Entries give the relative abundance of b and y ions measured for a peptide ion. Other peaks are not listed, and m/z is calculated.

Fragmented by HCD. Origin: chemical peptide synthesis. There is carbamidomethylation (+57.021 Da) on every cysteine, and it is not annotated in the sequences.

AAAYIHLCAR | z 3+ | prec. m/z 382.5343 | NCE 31
mz:143.081 | int:27.0 | ann:b2; mz:175.119 | int:9.0 | ann:y1; mz:214.119 | int:2.0 | ann:b3;
mz:246.156 | int:4.0 | ann:y2; mz:328.668 | int:95.0 | ann:y5^2; mz:385.211 | int:25.0 | ann:y6^2;
mz:406.187 | int:29.0 | ann:y3; mz:466.742 | int:15.0 | ann:y7^2; mz:502.261 | int:23.0 | ann:y8^2;
mz:519.271 | int:72.0 | ann:y4; mz:537.779 | int:8.0 | ann:y9^2; mz:656.330 | int:100.0 | ann:y5;
mz:769.414 | int:32.0 | ann:y6; mz:932.477 | int:6.0 | ann:y7

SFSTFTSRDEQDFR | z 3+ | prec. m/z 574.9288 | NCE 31
mz:175.119 | int:5.0 | ann:y1; mz:235.108 | int:22.0 | ann:b2; mz:322.187 | int:72.0 | ann:y2;
mz:405.175 | int:2.0 | ann:y6^2; mz:437.214 | int:1.0 | ann:y3; mz:526.741 | int:3.0 | ann:y8^2;
mz:565.273 | int:2.0 | ann:y4; mz:577.265 | int:14.0 | ann:y9^2; mz:650.799 | int:19.0 | ann:y10^2;
mz:694.315 | int:3.0 | ann:y5; mz:701.323 | int:20.0 | ann:y11^2; mz:744.839 | int:100.0 | ann:y12^2;
mz:809.342 | int:2.0 | ann:y6; mz:818.374 | int:2.0 | ann:y13^2

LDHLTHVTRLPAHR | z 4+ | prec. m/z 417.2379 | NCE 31
mz:156.593 | int:1.0 | ann:y2^2; mz:175.119 | int:47.0 | ann:y1; mz:229.118 | int:5.0 | ann:b2;
mz:240.638 | int:5.0 | ann:y4^2; mz:312.178 | int:5.0 | ann:y2; mz:317.195 | int:4.0 | ann:y8^3;
mz:358.533 | int:2.0 | ann:b9^3; mz:359.188 | int:7.0 | ann:b6^2; mz:362.881 | int:29.0 | ann:y9^3;
mz:366.177 | int:20.0 | ann:b3; mz:375.230 | int:4.0 | ann:y6^2; mz:383.215 | int:5.0 | ann:y3;
mz:396.563 | int:14.0 | ann:y10^3; mz:425.754 | int:64.0 | ann:y7^2; mz:428.579 | int:4.0 | ann:b11^3;
mz:434.258 | int:20.0 | ann:y11^3; mz:475.288 | int:93.0 | ann:y8^2; mz:479.261 | int:6.0 | ann:b4;
mz:479.944 | int:100.0 | ann:y12^3; mz:537.296 | int:2.0 | ann:b9^2; mz:543.818 | int:23.0 | ann:y9^2;
mz:580.309 | int:6.0 | ann:b5; mz:593.352 | int:6.0 | ann:y5; mz:593.838 | int:2.0 | ann:b10^2;
mz:594.341 | int:49.0 | ann:y10^2; mz:642.365 | int:5.0 | ann:b11^2; mz:650.883 | int:27.0 | ann:y11^2;
mz:677.883 | int:3.0 | ann:b12^2; mz:717.368 | int:2.0 | ann:b6

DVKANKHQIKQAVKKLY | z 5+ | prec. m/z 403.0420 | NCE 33
mz:182.081 | int:100.0 | ann:y1; mz:215.103 | int:8.0 | ann:b2; mz:276.181 | int:4.0 | ann:y4^2;
mz:295.165 | int:13.0 | ann:y2; mz:325.715 | int:4.0 | ann:y5^2; mz:343.198 | int:4.0 | ann:b3;
mz:361.234 | int:4.0 | ann:y6^2; mz:388.228 | int:8.0 | ann:b10^3; mz:397.219 | int:6.0 | ann:b7^2;
mz:406.924 | int:7.0 | ann:y10^3; mz:414.235 | int:10.0 | ann:b4; mz:423.260 | int:21.0 | ann:y3;
mz:425.263 | int:17.0 | ann:y7^2; mz:452.610 | int:22.0 | ann:y11^3; mz:461.249 | int:5.0 | ann:b8^2;
mz:489.311 | int:16.0 | ann:y8^2; mz:530.314 | int:8.0 | ann:b14^3; mz:533.323 | int:11.0 | ann:y13^3;
mz:551.355 | int:35.0 | ann:y4; mz:557.002 | int:21.0 | ann:y14^3; mz:573.013 | int:4.0 | ann:b15^3;
mz:599.700 | int:7.0 | ann:y15^3; mz:609.882 | int:6.0 | ann:y10^2; mz:650.424 | int:8.0 | ann:y5;
mz:678.411 | int:10.0 | ann:y11^2; mz:721.461 | int:5.0 | ann:y6; mz:849.519 | int:3.0 | ann:y7;
mz:977.614 | int:2.0 | ann:y8